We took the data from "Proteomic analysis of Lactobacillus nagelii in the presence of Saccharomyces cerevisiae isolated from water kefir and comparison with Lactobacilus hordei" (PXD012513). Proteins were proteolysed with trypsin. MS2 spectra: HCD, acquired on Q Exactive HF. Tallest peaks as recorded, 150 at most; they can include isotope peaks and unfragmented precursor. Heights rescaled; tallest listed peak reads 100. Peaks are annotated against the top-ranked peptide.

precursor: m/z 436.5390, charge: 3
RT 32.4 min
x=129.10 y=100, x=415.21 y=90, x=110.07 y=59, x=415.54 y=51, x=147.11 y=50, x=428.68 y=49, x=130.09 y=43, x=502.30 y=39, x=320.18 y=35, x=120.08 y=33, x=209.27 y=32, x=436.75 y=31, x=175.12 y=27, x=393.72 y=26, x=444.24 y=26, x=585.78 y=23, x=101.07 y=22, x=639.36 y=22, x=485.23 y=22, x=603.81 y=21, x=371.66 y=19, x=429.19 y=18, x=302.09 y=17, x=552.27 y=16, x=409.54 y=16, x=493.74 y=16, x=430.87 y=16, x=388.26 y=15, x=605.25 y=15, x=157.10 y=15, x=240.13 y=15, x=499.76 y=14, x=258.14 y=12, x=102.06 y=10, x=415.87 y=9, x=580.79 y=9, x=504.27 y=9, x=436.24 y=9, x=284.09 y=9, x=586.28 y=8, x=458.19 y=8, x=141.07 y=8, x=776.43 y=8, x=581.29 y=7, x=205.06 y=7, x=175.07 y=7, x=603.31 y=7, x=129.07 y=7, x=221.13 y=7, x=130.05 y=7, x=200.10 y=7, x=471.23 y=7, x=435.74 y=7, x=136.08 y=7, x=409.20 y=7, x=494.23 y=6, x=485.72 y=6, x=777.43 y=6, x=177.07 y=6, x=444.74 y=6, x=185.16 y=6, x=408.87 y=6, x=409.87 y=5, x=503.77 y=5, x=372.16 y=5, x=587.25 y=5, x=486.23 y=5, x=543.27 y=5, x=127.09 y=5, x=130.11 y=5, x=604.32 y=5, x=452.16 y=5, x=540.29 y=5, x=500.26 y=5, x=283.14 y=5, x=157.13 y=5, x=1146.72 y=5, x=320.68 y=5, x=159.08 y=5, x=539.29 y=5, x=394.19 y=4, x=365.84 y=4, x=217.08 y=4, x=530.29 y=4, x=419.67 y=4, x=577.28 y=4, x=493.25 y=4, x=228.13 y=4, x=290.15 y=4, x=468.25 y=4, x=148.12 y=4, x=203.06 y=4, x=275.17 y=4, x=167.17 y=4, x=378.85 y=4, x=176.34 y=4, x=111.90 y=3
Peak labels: 101.07 is imm. Q | 102.06 is imm. E | 110.07 is imm. H | 120.08 is imm. F | 129.10 is y_1-H2O | 130.09 is y_1-NH3 | 130.11 is y_1-H2O iso1 | 141.07 is b_2-CH4SO | 147.11 is y_1 | 148.12 is y_1 iso1 | 177.07 is a_2 | 205.06 is b_2 | 258.14 is y_2-NH3 | 275.17 is y_2 | 320.18 is y_5 2+ | 320.68 is y_5 2+ iso1 | 388.26 is y_3 | 393.72 is y_6 2+ | 415.21 is parent-CH4SO 3+ | 415.54 is parent-CH4SO 3+ iso1 | 415.87 is parent-CH4SO 3+ iso2 | 430.87 is parent-NH3 3+ | 444.24 is y_7 2+ | 444.74 is y_7 2+ iso1 | 452.16 is b_8-NH3 2+ | 458.19 is b_5-CH4SO | 493.25 is int. HNLQ | 499.76 is y_8-H2O 2+ | 500.26 is y_8-H2O 2+ iso1 | 502.30 is y_4 | 543.27 is y_9-H2O 2+ | 552.27 is y_9 2+ | 580.79 is y_10 2+ | 581.29 is y_10 2+ iso1 | 605.25 is b_6-CH4SO | 639.36 is y_5
Plausible peptides:
- M[Oxidation]GSETFHNLQK (almost certain, 99%)
Modified residues: oxidation on M1 | Formula: C55H86N16O19S | Precursor error: -1.8 ppm | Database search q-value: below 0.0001 | From protein: Enolase (eno, A0A3S6QN75) | Residues: 181-191 | Precursor neutral mass: 1306.595 Da | Order not shown by the fragments: S3-E4